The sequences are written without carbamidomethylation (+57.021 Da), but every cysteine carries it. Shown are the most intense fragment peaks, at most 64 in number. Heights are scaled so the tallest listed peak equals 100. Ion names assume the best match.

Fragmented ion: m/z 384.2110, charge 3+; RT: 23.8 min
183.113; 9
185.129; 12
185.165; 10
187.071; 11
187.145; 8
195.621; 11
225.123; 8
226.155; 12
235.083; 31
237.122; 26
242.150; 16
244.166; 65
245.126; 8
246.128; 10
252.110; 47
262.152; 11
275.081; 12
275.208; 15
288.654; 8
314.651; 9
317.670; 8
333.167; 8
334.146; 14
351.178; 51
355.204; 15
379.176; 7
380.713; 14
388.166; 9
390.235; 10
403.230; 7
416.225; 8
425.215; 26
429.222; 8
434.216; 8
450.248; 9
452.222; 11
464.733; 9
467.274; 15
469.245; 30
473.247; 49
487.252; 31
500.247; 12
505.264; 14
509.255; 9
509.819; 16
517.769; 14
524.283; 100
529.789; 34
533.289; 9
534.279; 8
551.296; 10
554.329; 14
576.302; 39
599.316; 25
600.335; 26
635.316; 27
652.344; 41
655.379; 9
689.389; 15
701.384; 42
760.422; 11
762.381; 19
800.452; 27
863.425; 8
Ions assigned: y2 (244.166), y4 (487.252), y5 (600.335), y6 (701.384), y7 (800.452), b3 (351.178), b4 (450.248), b5 (551.296), y2-H2O (226.155), y4-H2O (469.245), y9-NH3²⁺ (517.769), b3-H2O (333.167), b5-H2O (533.289), b7-NH3 (762.381), internal NHVT (452.222)
Candidates:
  VNHVTLS[Formyl]QPK: highly likely, 90%
Elemental formula: C50H83N15O16 | Theoretical neutral mass: 1149.6142 Da | Intensity explained: 30% | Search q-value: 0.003 | Protein's organism: Homo sapiens | Neutral mass: 1149.611 Da | Residues whose order the peaks leave open: V1-H3, S7-Q8, P9-K10

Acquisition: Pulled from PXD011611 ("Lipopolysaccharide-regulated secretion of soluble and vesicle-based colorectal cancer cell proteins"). Material from Homo sapiens was analysed. Conditioned medium collected after 18 h ± LPS, concentrated, ultracentrifuged into EV pellet and soluble fraction; SDS-PAGE, lanes cut in 3 slices, in-gel trypsin digestion; nanoLC C18 60 min gradient, Q Exactive top-10 HCD DDA. Sample details: health: colorectal cancer. For digestion, trypsin was used. The fragmentation method was HCD, and the measurements were made on Q Exactive.